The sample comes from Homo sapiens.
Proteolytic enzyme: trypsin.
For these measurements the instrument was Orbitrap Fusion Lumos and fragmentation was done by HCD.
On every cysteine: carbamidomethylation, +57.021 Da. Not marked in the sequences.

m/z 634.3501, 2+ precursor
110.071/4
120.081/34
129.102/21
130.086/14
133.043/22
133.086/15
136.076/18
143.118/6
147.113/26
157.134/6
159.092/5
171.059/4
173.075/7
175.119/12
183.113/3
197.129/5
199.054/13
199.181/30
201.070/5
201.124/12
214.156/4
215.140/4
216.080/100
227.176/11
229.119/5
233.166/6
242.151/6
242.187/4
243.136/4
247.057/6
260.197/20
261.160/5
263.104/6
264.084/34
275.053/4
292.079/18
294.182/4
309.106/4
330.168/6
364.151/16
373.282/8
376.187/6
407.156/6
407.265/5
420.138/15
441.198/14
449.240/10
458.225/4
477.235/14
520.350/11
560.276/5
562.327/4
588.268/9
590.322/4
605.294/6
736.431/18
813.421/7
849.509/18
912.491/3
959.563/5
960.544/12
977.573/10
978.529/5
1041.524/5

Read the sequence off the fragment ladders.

Neutral mass 1266.686 Da (precursor m/z 634.3501, 2+).

The y-ion series, read from the C-terminus, with a start of 19.018 (water plus a proton):
y1 147.113: +128.095 = K
y2 294.182: +147.069 = F
y3 407.265: +113.083 = L/I
y? 813.421: +406.156 = a gap that this step does not resolve
y? 912.491: +99.070 = V
y? 1041.524: +129.033 = E
Difference between MH+ and the last y ion: 226.17 = possibly L/I + L/I

Partial sequence: {226.17}EV{406.156}LFK. L stands for leucine or isoleucine, which have the same mass.

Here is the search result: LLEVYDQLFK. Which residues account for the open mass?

226.17 = LL (calculated 226.168)
406.156 = YDQ (calculated 406.149)
Whole peptide: calculated 1266.686 Da, measured 1266.686.

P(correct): 99%
Annotated peaks: {"147.113": "y1", "294.182": "y2", "407.265": "y3", "813.421": "y6", "912.491": "y7", "1041.524": "y8", "227.176": "b2", "129.102": "y1-H2O", "130.086": "y1-NH3", "199.181": "a2", "407.156": "int(YDQ)", "120.081": "imm(F)", "136.076": "imm(Y)"}
Looks chimeric with: CMQLTDFILK/2 at m/z 634.82, with y2 260.197, b2 292.079, y3 373.282, b3 420.138, y4 520.350, y7 849.509, y8 977.573